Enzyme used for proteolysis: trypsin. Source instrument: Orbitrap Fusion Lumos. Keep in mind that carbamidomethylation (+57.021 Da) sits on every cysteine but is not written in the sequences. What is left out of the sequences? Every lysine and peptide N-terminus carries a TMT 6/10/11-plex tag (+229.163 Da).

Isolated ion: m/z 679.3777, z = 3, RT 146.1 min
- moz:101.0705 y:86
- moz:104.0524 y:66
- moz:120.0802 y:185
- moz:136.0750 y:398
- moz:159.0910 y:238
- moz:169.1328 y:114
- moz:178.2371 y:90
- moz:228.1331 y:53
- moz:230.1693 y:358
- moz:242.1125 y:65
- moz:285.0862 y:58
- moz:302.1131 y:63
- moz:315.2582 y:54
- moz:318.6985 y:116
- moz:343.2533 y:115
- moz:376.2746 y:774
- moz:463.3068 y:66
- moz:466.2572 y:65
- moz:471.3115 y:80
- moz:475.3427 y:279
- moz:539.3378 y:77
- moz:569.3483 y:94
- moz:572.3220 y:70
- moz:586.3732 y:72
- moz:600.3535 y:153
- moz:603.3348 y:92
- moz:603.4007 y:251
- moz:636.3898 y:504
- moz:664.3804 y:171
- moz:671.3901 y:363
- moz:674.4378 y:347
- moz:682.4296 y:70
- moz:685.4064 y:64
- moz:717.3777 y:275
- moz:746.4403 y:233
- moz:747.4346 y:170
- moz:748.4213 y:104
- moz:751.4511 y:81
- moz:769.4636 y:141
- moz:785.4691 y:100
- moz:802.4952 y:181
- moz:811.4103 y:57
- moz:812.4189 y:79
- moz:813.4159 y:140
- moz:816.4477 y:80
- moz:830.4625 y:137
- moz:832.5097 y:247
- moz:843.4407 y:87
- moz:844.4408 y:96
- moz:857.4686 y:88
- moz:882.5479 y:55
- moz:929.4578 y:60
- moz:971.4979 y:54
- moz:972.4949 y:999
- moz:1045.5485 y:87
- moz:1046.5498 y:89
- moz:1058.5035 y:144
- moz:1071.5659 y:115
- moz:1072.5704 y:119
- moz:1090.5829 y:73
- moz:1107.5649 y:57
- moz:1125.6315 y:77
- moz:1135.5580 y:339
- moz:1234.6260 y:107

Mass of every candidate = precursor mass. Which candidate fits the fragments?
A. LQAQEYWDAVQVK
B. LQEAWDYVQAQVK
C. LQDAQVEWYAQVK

B.

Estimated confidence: 0.99
Assignments:
376.2746: y1
475.3427: y2
603.4007: y3
674.4378: y4
802.4952: y5
343.2533: b1
471.3115: b2
600.3535: b3
671.3901: b4
857.4686: b5
972.4949: b6
1135.5580: b7
1234.6260: b8
586.3732: y3-NH3
785.4691: y5-NH3
315.2582: a1
1107.5649: a7
228.1331: internal-VQ
302.1131: internal-WD
101.0705: imm(Q)
136.0750: imm(Y)
159.0910: imm(W)
230.1693: intact tag
Probably mixed in: ELMNLTGTIPVPYK/3 at m/z 678.73, with y2 539.3378, b3 603.3348, y3 636.3898, b4 717.3777, b5 830.4625, y5 832.5097